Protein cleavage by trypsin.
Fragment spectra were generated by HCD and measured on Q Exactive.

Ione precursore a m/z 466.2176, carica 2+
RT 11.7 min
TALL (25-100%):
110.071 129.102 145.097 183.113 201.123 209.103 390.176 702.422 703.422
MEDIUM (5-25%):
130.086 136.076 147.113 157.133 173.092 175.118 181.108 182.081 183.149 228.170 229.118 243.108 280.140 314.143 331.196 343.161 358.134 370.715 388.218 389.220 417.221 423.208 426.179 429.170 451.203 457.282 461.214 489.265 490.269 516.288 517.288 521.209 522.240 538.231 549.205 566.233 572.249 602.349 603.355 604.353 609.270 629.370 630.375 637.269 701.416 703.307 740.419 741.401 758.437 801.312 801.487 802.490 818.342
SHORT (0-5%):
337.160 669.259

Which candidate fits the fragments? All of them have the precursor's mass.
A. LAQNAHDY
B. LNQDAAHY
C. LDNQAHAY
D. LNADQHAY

C, peptide LDNQAHAY.

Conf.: very high, 99%
Fragment ions:
110.071  Imm-H
136.076  Imm-Y
182.081  y1
201.123  a2
229.118  b2
280.140  internal AHA
314.143  internal NQA
337.160  internal QAH
343.161  b3
358.134  internal DNQ
390.176  y3
429.170  internal DNQA
451.203  internal NQAH
461.214  y4
572.249  y5-NH3
801.312  y7-NH3
818.342  y7